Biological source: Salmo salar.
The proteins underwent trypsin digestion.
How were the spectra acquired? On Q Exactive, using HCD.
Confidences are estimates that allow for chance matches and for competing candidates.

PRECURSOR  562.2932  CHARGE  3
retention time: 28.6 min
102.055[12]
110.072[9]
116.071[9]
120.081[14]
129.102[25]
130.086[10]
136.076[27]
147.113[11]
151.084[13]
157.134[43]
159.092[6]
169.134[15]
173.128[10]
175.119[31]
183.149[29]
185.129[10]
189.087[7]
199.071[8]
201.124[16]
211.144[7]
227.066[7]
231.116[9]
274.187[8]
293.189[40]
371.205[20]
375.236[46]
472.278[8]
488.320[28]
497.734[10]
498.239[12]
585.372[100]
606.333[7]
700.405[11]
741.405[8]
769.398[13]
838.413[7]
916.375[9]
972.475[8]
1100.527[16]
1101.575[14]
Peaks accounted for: 585.372 -> y5, 375.236 -> y3, 157.134 -> a2, 293.189 -> y5 2+, 175.119 -> y1, 183.149 -> internal PI-CO, 488.320 -> y4, 136.076 -> immonium Y, 201.124 -> internal TV, 769.398 -> b6, 102.055 -> immonium E, 700.405 -> y6, 173.128 -> internal TV-CO, 185.129 -> b2, 110.072 -> immonium H, 274.187 -> y2, 741.405 -> a6, 838.413 -> b7-H2O, 606.333 -> b5, 211.144 -> internal PI
Sequence: AILH(cam)NYSEDPITVR
How sure: 65%
Other candidates: (cam)-AILHNYSEDPITVR - 5%; something unlisted - 30%
Positional isomers that this scan does not fully resolve.
Neutral mass: 1683.858 Da